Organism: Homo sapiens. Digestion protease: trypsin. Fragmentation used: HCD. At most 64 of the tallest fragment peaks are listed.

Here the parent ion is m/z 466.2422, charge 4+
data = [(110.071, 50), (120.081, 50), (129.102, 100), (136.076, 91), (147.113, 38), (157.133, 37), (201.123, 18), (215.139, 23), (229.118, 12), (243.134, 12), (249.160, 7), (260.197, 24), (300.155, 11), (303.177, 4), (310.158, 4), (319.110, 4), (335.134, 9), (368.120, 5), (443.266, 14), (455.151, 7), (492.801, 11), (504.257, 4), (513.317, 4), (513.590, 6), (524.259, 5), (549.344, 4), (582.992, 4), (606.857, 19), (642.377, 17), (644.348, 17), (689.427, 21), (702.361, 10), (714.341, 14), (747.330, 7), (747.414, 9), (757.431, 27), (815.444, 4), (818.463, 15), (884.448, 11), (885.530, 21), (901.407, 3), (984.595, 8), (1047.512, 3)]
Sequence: M[Oxidation]LRSPTLYGISHDDLK
Estimated probability: 90%
PTMs: oxidation on M1 | Formula: C81H132N22O26S | Monoisotopic mass: 1860.9404 Da | Mass error: -0.4 ppm | Intensity explained: 48% | Bonds covered: 7 of 15 | Species: Homo sapiens
Fragment matches: {"y1-H2O": 129.102, "Y immonium": 136.076, "H immonium": 110.071, "y1": 147.113, "y2": 260.197, "y6": 714.341, "y8": 884.448, "b6": 702.361, "SHDD internal": 455.151, "HDD internal": 368.120, "y9 2+": 524.259, "b4": 504.257, "b7": 815.444, "y9": 1047.512}